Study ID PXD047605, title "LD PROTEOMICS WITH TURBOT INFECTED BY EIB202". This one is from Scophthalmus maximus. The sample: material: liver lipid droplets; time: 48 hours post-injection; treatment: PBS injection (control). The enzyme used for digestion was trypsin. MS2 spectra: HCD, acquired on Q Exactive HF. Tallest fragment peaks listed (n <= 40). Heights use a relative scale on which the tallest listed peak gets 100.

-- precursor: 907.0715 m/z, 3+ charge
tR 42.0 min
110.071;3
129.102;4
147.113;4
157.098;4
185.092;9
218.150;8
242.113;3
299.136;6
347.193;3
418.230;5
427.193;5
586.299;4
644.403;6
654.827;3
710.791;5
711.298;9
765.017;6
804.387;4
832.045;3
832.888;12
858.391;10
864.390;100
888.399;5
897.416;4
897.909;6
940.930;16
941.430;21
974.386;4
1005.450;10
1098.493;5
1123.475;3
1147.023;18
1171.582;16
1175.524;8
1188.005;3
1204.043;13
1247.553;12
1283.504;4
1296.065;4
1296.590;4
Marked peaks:
110.071 → imm(H)
129.102 → y1-H2O
147.113 → y1
157.098 → int(PS-CO)
185.092 → int(PS)
218.150 → y2
242.113 → int(PSG)
299.136 → int(PSGG)
347.193 → y3
418.230 → y4
427.193 → b6
586.299 → y11^2+
644.403 → y6
654.827 → y12^2+
804.387 → y15^2+
832.045 → y24^3+
832.888 → y16^2+
864.390 → y25^3+
888.399 → y17-H2O^2+
897.416 → y17^2+
940.930 → y18^2+
941.430 → y18^2+ isotope
1005.450 → y19^2+
1098.493 → y20^2+
1147.023 → y21^2+
1171.582 → y11
1175.524 → y22^2+
1204.043 → y23^2+
1247.553 → y24^2+
1296.065 → y25^2+
Peptide matches:
  GAPSGGPWESEGPSDHPDEADLLAEAK | 0.99
Chemical formula: C116H171N31O45
Precursor mass error: -4.4 ppm
Explained intensity: 85%
Bond coverage: 18 of 26
Observed mass: 2718.193 Da
Order not shown by the fragments: G1-A2, P13-D15, P17-D21